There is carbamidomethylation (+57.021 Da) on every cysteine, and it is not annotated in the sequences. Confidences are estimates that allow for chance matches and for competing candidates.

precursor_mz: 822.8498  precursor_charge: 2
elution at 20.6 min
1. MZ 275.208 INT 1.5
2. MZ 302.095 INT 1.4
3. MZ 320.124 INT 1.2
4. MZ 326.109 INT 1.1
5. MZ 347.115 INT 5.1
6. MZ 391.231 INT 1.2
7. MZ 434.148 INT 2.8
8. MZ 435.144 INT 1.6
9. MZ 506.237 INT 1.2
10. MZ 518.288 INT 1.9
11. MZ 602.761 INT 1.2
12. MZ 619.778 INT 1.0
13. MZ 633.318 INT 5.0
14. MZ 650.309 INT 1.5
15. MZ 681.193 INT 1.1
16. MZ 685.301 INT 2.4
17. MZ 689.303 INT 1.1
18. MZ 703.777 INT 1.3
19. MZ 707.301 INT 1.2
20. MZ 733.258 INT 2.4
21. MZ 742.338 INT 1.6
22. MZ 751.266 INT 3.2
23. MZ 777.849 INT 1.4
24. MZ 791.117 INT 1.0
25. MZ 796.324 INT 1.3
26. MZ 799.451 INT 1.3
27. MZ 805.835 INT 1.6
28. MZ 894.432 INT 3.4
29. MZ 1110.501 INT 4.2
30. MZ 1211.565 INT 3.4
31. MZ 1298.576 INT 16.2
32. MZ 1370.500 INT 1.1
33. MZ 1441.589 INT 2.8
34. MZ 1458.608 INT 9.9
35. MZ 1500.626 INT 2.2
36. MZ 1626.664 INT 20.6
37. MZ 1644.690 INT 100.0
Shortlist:
- WCSTTDNFDQDKK (very strong, 99%)
Modifications: only the fixed ones; Calculated mass: 1643.6886 Da; Intensity explained: 77%; Bond coverage: 8 of 12; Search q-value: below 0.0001; Precursor neutral mass: 1643.685 Da
Fragment annotation:
y2: 275.21
b2: 347.12
b3: 434.15
y4: 518.29
y5: 633.32
b6-H2O: 733.26
b6: 751.27
y7: 894.43
y9: 1110.50
y10: 1211.57
y11: 1298.58
b11: 1370.50
y12-NH3: 1441.59
y12: 1458.61
precursor: 1644.69

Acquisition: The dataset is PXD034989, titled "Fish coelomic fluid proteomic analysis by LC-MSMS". The peptides come from proteins digested with trypsin. Acquisition was done on timsTOF Pro.